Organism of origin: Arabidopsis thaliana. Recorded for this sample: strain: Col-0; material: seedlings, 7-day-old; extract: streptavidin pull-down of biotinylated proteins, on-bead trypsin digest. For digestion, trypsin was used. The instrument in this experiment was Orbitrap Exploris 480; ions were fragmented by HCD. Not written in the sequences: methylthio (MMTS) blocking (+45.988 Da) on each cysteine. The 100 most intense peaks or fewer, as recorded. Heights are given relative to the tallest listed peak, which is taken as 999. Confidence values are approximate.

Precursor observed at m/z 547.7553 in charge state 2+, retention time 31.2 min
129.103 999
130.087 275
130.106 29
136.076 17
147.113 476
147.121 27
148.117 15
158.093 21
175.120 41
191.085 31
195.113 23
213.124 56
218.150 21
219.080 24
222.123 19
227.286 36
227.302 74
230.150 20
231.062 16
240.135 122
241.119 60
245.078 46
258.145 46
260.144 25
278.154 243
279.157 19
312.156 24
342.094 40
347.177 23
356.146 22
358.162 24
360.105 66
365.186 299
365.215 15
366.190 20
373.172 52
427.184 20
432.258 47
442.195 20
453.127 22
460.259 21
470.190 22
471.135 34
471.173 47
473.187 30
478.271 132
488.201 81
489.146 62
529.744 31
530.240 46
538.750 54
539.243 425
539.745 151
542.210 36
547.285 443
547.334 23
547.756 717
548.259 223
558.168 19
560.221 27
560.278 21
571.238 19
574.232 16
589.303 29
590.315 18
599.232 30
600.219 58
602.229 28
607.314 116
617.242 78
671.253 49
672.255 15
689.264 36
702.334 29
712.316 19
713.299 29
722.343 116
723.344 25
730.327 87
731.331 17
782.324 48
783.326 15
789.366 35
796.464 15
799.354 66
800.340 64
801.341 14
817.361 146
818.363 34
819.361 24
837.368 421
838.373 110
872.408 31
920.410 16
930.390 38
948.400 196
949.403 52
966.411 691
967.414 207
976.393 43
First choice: KEDDELSMK
Match probability: 0.99
Chemical formula: C44H75N11O19S; Theoretical neutral mass: 1093.4961 Da; Share of listed intensity explained: 84%; Bond coverage: 8 of 8; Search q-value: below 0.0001
Ions assigned: 129.10 -> y1-H2O, 130.09 -> y1-NH3, 130.11 -> y1-H2O 13C, 147.11 -> y1, 148.12 -> y1 13C, 191.09 -> int SM-CO, 219.08 -> int SM, 230.15 -> a2, 231.06 -> int DD, 240.14 -> b2-H2O, 241.12 -> b2-NH3, 245.08 -> int ED, 258.15 -> b2, 260.14 -> y2-H2O, 278.15 -> y2, 279.16 -> y2 13C, 342.09 -> int EDD-H2O, 347.18 -> y3-H2O, 356.15 -> b3-NH3, 358.16 -> int DEL, 360.11 -> int EDD, 365.19 -> y3, 366.19 -> y3 13C, 373.17 -> b3, 460.26 -> y4-H2O, 470.19 -> b4-H2O, 471.17 -> b4-NH3, 473.19 -> int DDEL, 478.27 -> y4, 488.20 -> b4, 489.15 -> int EDDE, 538.75 -> precursor-H2O^2, 539.24 -> precursor-NH3^2, 539.75 -> precursor-NH3^2 13C, 547.76 -> precursor^2, 548.26 -> precursor^2 13C, 589.30 -> y5-H2O, 599.23 -> b5-H2O, 600.22 -> b5-NH3, 607.31 -> y5, 617.24 -> b5, 702.33 -> a6, 712.32 -> b6-H2O, 713.30 -> b6-NH3, 722.34 -> y6, 723.34 -> y6 13C, 730.33 -> b6, 731.33 -> b6 13C, 789.37 -> a7, 799.35 -> b7-H2O, 800.34 -> b7-NH3, 801.34 -> b7-NH3 13C, 817.36 -> b7, 818.36 -> b7 13C, 819.36 -> b7 13C2, 837.37 -> y7, 838.37 -> y7 13C, 920.41 -> a8, 930.39 -> b8-H2O, 948.40 -> b8, 949.40 -> b8 13C, 966.41 -> y8, 967.41 -> y8 13C